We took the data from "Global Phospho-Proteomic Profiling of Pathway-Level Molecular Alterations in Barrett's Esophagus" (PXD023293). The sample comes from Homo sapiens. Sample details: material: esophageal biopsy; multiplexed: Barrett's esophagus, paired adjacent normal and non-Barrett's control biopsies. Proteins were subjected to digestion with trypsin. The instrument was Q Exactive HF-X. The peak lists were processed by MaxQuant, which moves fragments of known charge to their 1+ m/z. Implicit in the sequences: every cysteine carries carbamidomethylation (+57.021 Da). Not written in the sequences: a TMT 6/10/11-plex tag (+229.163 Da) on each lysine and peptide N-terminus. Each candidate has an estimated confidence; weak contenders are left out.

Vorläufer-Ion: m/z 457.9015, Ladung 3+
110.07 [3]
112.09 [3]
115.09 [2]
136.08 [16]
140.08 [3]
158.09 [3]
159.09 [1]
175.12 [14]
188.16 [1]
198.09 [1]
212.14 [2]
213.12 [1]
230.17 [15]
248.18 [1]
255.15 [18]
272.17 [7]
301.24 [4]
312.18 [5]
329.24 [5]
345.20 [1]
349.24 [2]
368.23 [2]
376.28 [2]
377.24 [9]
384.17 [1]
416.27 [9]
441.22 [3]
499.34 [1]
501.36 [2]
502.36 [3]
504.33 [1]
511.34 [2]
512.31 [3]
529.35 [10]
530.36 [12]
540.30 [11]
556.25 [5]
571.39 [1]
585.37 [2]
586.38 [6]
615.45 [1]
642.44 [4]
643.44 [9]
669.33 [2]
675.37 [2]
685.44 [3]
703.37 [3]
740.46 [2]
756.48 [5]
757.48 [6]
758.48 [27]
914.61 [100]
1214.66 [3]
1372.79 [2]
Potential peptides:
- FYYLDEHR	0.99
Modifications: only the fixed ones; Molecular formula: C62[13C]4H91N14[15N]O17; Monoisotopic mass: 1370.6822 Da; Bond coverage: 7 of 7; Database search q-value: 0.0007; Source protein: 1-phosphatidylinositol 4,5-bisphosphate phosphodiesterase eta-2 (PLCH2, O75038); Protein positions: 68-75; Protein's organism: Homo sapiens; Neutral mass: 1370.683 Da; Stretches of unproven order: none
Matched peaks:
110.07  immonium H
112.09  immonium R-NH3
136.08  immonium Y
158.09  y1-NH3
175.12  y1
230.17  whole tag
312.18  y2
349.24  a1
377.24  b1
441.22  y3
512.31  a2
540.30  b2
556.25  y4
669.33  y5
675.37  a3
703.37  b3